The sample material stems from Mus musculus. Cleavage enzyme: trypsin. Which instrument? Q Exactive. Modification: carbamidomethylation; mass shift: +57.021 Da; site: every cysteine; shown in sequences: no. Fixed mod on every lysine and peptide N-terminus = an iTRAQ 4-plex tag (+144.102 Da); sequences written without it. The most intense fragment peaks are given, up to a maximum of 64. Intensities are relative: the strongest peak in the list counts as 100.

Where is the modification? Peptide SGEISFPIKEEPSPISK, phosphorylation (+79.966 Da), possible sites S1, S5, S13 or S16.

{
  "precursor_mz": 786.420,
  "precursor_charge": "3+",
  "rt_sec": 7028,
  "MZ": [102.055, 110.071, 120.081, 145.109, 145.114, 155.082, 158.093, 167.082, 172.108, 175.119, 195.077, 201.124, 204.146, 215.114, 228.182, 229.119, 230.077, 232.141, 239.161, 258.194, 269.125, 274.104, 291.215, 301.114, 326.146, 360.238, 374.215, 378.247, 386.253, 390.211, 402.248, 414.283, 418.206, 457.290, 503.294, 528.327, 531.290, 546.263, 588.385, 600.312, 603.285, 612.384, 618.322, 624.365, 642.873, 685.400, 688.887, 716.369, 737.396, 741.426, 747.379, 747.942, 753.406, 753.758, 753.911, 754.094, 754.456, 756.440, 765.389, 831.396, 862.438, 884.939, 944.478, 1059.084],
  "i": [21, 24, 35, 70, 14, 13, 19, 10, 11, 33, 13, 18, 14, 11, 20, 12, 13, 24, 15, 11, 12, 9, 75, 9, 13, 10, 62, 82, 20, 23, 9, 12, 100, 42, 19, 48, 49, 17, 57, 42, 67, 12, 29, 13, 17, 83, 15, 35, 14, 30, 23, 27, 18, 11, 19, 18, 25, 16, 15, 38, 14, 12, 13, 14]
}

SGEISFPIKEEPS[+79.9663]PISK, with S13 as the site. ion(s): y2 at 378.247 and y4 at 588.385 | fits: S13 | does not fit: S16. On the basis of b5 at 618.322, b10 2+ at 688.887 and b11 2+ at 753.406, the site that fits is S13, not S5. b3 at 418.206, b4 at 531.290 and b5 at 618.322 will fit S13 but will not fit S1.

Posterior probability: 99%
Matched peaks:
- immonium E, 102.06
- immonium F, 120.08
- cleaved tag, 145.11
- IS internal, 201.12
- a1, 204.15
- b1, 232.14
- y1, 291.22
- y2-H2O, 360.24
- y2, 378.25
- a3, 390.21
- KE internal, 402.25
- b3, 418.21
- a4, 503.29
- b4, 531.29
- y4, 588.39
- b5-H2O, 600.31
- PIKE internal, 612.38
- b5, 618.32
- b9 2+, 624.37
- y9-H3PO4 2+, 642.87
- b10 2+, 688.89
- a6, 737.40
- PIKEE internal, 741.43
- b6-H2O, 747.38
- y11-H3PO4 2+, 747.94
- b11 2+, 753.41
- p-H3PO4 3+, 753.76
- b11 2+ iso1, 753.91
- p-H3PO4 3+ iso1, 754.09
- y6-H3PO4, 754.46
- b6, 765.39
- b7, 862.44